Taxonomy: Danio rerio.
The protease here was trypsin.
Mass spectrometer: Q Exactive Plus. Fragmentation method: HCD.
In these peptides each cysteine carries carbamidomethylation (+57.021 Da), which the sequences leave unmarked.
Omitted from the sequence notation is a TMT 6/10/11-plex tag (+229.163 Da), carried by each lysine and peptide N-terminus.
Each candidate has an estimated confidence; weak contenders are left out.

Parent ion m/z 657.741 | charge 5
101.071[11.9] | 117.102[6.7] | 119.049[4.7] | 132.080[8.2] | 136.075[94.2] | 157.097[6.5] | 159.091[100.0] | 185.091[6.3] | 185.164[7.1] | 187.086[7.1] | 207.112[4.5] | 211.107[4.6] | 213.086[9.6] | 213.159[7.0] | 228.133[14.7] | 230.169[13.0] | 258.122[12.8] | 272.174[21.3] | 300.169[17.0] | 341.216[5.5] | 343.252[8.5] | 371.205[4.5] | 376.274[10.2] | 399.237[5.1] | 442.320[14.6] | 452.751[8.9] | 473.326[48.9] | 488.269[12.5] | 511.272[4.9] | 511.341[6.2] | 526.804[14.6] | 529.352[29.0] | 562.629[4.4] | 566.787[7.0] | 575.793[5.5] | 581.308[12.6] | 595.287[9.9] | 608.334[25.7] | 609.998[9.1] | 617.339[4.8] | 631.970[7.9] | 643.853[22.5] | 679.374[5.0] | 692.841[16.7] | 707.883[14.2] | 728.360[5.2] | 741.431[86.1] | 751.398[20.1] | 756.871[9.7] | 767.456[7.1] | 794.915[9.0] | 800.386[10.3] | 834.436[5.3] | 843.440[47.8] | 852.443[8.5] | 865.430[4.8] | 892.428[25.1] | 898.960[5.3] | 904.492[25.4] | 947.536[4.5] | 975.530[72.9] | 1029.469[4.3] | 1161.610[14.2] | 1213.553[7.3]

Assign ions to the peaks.
- 376.27: y1
- 473.33: y2
- 865.43: y6
- 511.27: y7^2+
- 575.79: y8^2+
- 692.84: y10^2+
- 728.36: y11^2+
- 756.87: y12^2+
- 800.39: y13^2+
- 892.43: y15^2+
- 595.29: y15^3+
- 343.25: b1
- 442.32: b2
- 529.35: b3
- 741.43: b5
- 904.49: b6
- 975.53: b7
- 1161.61: b8
- 767.46: y6-98
- 526.80: y8-98^2+
- 566.79: y8-18^2+
- 608.33: y9-98^2+
- 643.85: y10-98^2+
- 679.37: y11-98^2+
- 707.88: y12-98^2+
- 751.40: y13-98^2+
- 794.92: y14-98^2+
- 843.44: y15-98^2+
- 511.34: b3-18
- 947.54: a7
- 157.10: internal SP-28
- 185.09: internal SP
- 185.16: internal IV-28
- 213.09: internal PD
- 213.16: internal IV
- 228.13: internal VQ
- 258.12: internal AW
- 272.17: internal WI-28
- 300.17: internal WI
- 341.22: internal IVQ
- 371.21: internal AWI
- 399.24: internal WIV
- 101.07: Q immonium
- 136.08: Y immonium
- 159.09: W immonium
- 230.17: intact tag

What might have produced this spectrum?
{"LVSPDYAWIVQPSSGAAYERPGAS(ph)PK": "99%"}

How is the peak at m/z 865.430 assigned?
The signal at m/z 865.430 is annotated y6: the last 6 residues (PGASPK), charge 1+.

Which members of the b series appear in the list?
b1, b2, b3, b5, b6, b7 and b8.

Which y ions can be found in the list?
y1, y2, y6, y7, y8, y10, y11, y12, y13 and y15.